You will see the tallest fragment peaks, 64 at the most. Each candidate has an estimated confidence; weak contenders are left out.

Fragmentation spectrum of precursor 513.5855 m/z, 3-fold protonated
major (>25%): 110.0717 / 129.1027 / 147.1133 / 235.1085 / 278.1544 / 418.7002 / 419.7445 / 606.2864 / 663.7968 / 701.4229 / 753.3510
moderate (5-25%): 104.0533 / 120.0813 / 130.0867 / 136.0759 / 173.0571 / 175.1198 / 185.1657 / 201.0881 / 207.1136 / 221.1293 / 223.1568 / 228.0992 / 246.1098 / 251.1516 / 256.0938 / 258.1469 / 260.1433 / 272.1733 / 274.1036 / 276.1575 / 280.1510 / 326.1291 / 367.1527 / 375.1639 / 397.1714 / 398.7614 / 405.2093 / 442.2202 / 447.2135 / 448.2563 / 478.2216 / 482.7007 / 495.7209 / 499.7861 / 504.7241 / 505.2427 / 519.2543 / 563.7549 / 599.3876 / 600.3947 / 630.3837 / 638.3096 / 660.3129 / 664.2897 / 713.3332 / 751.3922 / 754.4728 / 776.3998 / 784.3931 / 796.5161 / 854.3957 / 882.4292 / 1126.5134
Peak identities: 147.11 -> y(1), 129.10 -> y(1)-18, 663.80 -> y(11)^2+, 185.17 -> a(2), 130.09 -> y(1)-17, 1126.51 -> y(9), 882.43 -> y(7), 563.75 -> y(9)^2+, 136.08 -> imm(Y), 713.33 -> y(12)^2+
Interpretation: IVAEDEYDNKNTK
Estimated confidence: 90%
PTMs: none; Monoisotopic mass: 1537.7260 Da; Intensity explained: 18%; Backbone bonds with an ion: 5 of 12; Protein match: Uncharacterized protein (MMP0370, Q6M0A1); Protein's organism: Methanococcus maripaludis; Observed mass: 1537.735 Da; Residues whose order the peaks leave open: A3-E4, D5-E6, Y7-T12
Probable co-eluting peptide: DGTFSNTER (2+), giving 173.06 -> b(2), 175.12 -> y(1), 274.10 -> b(3), 405.21 -> y(3), 519.25 -> y(4), 606.29 -> y(5), 753.35 -> y(6)

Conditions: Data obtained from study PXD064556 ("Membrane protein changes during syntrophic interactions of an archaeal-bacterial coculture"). The study's record names Nitratidesulfovibrio vulgaris str. Hildenborough and Methanococcus maripaludis S2. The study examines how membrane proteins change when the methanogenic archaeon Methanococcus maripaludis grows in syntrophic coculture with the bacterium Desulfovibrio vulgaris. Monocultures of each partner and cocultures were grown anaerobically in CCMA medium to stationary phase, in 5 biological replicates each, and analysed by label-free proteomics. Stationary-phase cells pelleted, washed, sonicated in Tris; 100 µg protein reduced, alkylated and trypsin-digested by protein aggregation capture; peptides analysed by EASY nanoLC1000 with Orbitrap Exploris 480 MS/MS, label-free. Sample conditions: material: whole cells; medium: CCMA medium, anaerobic, 37 °C; time: stationary phase. Protein digestion was performed with trypsin. Spectra were acquired by HCD fragmentation; the instrument was Orbitrap Exploris 480.